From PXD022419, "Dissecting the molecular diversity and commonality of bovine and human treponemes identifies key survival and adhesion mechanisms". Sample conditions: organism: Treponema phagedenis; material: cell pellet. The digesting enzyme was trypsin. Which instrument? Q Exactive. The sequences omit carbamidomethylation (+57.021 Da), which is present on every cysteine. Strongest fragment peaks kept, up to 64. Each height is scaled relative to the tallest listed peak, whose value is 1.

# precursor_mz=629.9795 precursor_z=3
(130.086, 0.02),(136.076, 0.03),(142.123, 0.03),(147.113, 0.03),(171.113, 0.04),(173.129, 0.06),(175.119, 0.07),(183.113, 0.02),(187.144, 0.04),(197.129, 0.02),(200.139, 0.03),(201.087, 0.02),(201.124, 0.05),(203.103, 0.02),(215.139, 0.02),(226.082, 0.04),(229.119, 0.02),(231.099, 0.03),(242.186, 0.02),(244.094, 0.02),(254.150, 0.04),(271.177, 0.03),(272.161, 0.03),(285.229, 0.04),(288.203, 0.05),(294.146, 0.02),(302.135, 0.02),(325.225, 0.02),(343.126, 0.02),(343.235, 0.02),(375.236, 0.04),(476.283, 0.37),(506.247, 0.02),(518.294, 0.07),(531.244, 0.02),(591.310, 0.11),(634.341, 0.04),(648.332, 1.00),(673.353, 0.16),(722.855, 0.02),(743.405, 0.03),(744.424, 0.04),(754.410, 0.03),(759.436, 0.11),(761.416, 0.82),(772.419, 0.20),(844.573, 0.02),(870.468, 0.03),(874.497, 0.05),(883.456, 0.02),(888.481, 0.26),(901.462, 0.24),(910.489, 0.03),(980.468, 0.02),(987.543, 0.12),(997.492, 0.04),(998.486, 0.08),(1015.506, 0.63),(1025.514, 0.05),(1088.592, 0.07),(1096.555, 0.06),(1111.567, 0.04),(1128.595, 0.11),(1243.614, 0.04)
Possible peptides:
1. LTTEAEFADYIKETEK, probability 90%
Elemental formula: C84H130N18O31 | Calculated monoisotopic mass: 1886.9149 Da | Precursor error: +0.9 ppm | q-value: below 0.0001 | Observed mass: 1886.917 Da | Order taken from the database: L1-T2, T3-E6, Y10-I11, E13-E15
Assigned peaks:
(130.086, 0.02) (y1-NH3),(136.076, 0.03) (imm(Y)),(142.123, 0.03) (unknown),(147.113, 0.03) (y1),(171.113, 0.04) (unknown),(173.129, 0.06) (unknown),(175.119, 0.07) (unknown),(183.113, 0.02) (unknown),(187.144, 0.04) (a2),(197.129, 0.02) (b2-H2O),(200.139, 0.03) (unknown),(201.087, 0.02) (unknown),(201.124, 0.05) (unknown),(203.103, 0.02) (unknown),(215.139, 0.02) (b2),(226.082, 0.04) (unknown),(229.119, 0.02) (unknown),(231.099, 0.03) (unknown),(242.186, 0.02) (unknown),(244.094, 0.02) (unknown),(254.150, 0.04) (unknown),(271.177, 0.03) (unknown),(272.161, 0.03) (unknown),(285.229, 0.04) (unknown),(288.203, 0.05) (unknown),(294.146, 0.02) (unknown),(302.135, 0.02) (unknown),(325.225, 0.02) (unknown),(343.126, 0.02) (unknown),(343.235, 0.02) (unknown),(375.236, 0.04) (unknown),(476.283, 0.37) (unknown),(506.247, 0.02) (y4),(518.294, 0.07) (unknown),(531.244, 0.02) (unknown),(591.310, 0.11) (unknown),(634.341, 0.04) (y5),(648.332, 1.00) (unknown),(673.353, 0.16) (unknown),(722.855, 0.02) (unknown),(743.405, 0.03) (unknown),(744.424, 0.04) (unknown),(754.410, 0.03) (unknown),(759.436, 0.11) (unknown),(761.416, 0.82) (unknown),(772.419, 0.20) (unknown),(844.573, 0.02) (unknown),(870.468, 0.03) (unknown),(874.497, 0.05) (unknown),(883.456, 0.02) (unknown),(888.481, 0.26) (unknown),(901.462, 0.24) (unknown),(910.489, 0.03) (y7),(980.468, 0.02) (unknown),(987.543, 0.12) (unknown),(997.492, 0.04) (unknown),(998.486, 0.08) (unknown),(1015.506, 0.63) (unknown),(1025.514, 0.05) (y8),(1088.592, 0.07) (unknown),(1096.555, 0.06) (y9),(1111.567, 0.04) (unknown),(1128.595, 0.11) (unknown),(1243.614, 0.04) (y10)